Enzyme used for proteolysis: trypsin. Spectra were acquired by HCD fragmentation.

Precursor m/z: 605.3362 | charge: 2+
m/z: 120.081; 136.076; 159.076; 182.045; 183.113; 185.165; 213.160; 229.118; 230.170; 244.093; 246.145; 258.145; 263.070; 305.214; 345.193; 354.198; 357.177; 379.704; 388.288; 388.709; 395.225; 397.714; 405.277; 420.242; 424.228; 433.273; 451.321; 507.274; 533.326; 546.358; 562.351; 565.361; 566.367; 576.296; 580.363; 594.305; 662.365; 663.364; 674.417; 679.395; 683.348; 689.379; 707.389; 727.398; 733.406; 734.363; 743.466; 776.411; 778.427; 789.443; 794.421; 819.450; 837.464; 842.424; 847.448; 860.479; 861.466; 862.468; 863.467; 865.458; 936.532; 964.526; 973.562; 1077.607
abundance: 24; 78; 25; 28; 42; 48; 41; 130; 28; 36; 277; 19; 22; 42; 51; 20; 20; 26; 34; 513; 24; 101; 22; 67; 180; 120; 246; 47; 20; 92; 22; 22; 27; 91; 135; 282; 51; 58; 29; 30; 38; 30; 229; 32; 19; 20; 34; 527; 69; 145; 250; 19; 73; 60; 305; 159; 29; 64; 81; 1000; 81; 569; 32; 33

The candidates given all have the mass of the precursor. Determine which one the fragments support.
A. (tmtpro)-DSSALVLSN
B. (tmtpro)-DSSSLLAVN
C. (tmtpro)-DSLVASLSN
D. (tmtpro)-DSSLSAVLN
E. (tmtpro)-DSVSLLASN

Choice D, (tmtpro)-DSSLSAVLN. A count of matched b and y ions gives 5 for A, 5 for B, 3 for C, 9 for D and 3 for E.

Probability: 99%
Identified fragments: {"SA internal": 159.076, "VL-CO internal": 185.165, "VL internal": 213.160, "y2-NH3": 229.118, "y2": 246.145, "SAV internal": 258.145, "cleaved tag": 305.214, "b1": 420.242, "b2": 507.274, "b3-H2O": 576.296, "b3": 594.305, "a4": 679.395, "b4-H2O": 689.379, "b4": 707.389, "b5-H2O": 776.411, "b5": 794.421, "a6": 837.464, "b6-H2O": 847.448, "b6": 865.458, "a7": 936.532, "b7": 964.526, "b8": 1077.607}